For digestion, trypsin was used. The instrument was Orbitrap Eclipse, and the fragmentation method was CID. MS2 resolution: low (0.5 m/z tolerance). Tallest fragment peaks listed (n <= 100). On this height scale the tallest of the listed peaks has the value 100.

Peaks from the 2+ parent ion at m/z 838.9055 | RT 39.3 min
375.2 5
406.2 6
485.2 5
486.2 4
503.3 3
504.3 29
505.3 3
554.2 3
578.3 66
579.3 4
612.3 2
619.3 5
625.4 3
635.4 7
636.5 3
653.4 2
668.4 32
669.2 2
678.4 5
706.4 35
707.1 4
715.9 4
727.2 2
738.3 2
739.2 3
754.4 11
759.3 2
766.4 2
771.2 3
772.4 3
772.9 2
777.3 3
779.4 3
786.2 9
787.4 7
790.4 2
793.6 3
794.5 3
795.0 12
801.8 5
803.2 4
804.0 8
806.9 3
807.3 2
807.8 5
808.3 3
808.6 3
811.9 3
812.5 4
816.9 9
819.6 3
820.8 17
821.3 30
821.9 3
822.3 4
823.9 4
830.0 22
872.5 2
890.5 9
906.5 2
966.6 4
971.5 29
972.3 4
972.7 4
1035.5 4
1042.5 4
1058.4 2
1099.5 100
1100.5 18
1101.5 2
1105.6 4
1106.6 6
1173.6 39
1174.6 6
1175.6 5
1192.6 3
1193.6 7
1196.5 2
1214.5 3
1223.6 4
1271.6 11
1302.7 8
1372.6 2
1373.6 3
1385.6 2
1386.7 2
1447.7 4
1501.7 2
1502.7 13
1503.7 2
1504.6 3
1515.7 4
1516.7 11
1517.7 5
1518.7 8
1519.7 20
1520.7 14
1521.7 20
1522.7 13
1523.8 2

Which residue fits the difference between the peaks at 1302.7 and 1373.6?
gap=70.9; residue=alanine (A); residue mass=71.0

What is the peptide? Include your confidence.
[TMTpro]-TGDGAPSPADEAER - 99%

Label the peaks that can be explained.
375.2 -> y3; 406.2 -> b1; 504.3 -> y4; 505.3 -> y4+i; 578.3 -> b3; 579.3 -> b3+i; 619.3 -> y5; 635.4 -> b4; 678.4 -> a5; 706.4 -> b5; 830.0 -> precursor-H2O²⁺; 872.5 -> b7-H2O; 890.5 -> b7; 971.5 -> y9; 972.3 -> y9+i; 1042.5 -> y10; 1099.5 -> y11; 1100.5 -> y11+i; 1173.6 -> b10; 1174.6 -> b10+i; 1196.5 -> y12-H2O; 1214.5 -> y12; 1271.6 -> y13; 1302.7 -> b11; 1373.6 -> b12; 1502.7 -> b13; 1503.7 -> b13+i

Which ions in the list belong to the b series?
b1, b3, b4, b5, b7, b10, b11, b12 and b13.

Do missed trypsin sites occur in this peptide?
None were missed.

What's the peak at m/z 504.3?
That's y4 at m/z 504.3, in other words the last 4 residues (EAER), charge 1+.

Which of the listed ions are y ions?
y3, y4, y5, y9, y10, y11, y12 and y13.